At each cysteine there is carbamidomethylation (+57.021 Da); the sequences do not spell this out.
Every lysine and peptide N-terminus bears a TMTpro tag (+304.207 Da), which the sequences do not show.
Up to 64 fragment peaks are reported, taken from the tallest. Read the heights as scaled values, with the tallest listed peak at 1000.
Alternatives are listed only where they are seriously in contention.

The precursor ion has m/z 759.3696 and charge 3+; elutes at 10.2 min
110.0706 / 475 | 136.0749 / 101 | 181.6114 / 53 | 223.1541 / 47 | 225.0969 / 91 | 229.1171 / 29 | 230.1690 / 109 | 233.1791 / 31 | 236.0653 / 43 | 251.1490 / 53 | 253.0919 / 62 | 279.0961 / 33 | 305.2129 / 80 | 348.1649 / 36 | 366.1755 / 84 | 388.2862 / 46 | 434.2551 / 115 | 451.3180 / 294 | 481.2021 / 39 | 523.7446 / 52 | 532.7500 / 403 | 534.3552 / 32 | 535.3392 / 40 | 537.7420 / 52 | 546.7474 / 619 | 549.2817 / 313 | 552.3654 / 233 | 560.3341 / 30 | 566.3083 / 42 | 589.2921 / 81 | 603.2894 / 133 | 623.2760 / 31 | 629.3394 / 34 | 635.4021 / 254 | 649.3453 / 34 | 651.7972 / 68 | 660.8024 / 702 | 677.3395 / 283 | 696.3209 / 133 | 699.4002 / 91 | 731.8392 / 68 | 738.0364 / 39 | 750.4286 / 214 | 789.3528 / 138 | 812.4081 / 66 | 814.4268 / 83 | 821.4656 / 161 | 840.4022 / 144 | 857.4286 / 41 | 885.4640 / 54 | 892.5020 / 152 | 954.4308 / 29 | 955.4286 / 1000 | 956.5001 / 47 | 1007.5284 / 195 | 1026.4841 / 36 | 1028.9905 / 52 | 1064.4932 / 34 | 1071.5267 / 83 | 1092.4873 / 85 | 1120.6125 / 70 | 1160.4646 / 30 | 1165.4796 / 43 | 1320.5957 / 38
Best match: EDQYDHLDAADM[Oxidation]TK (firm)
Mods: oxidation on M12 | Calculated mass: 2275.0924 Da | Precursor error: -2.4 ppm | Bonds covered: 13 of 13
Peak labels: 955.4286 [b5]; 660.8024 [b8(2+)]; 546.7474 [b6(2+)]; 110.0706 [imm(H)]; 549.2817 [b2]; 451.3180 [y1]; 677.3395 [b3]; 635.4021 [y3-64]; 552.3654 [y2]; 750.4286 [y4-64]; 1007.5284 [y7-64]; 821.4656 [y5-64]; 892.5020 [y6-64]; 840.4022 [b4]; 789.3528 [b11(2+)]; 696.3209 [b9(2+)]; 603.2894 [b7(2+)]; 434.2551 [b1]; 136.0749 [imm(Y)]; 699.4002 [y3]; 225.0969 [DH-28 internal]; 1092.4873 [b6]; 366.1755 [DHL internal]; 814.4268 [y4]; 1071.5267 [y7]; 305.2129 [intact tag]; 1120.6125 [y8-64]; 731.8392 [b10(2+)]; 651.7972 [b8-18(2+)]; 812.4081 [a4]; 253.0919 [DH internal]; 885.4640 [y5]; 251.1490 [HL internal]; 537.7420 [b6-18(2+)]; 223.1541 [HL-28 internal]; 956.5001 [y6]; 535.3392 [y2-17]; 481.2021 [DHLD internal]; 738.0364 [prec-64(3+)]; 1320.5957 [b8]; 649.3453 [a3]; 1064.4932 [a6]; 279.0961 [YD internal]; 534.3552 [y2-18]; 229.1171 [LD internal]

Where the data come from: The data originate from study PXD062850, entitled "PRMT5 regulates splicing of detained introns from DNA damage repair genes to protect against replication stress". The sample analysed here came from Homo sapiens. The sample: material: Merkel cell carcinoma cells. The protein sample was treated with trypsin for digestion. Run on Orbitrap Eclipse, fragmented with HCD.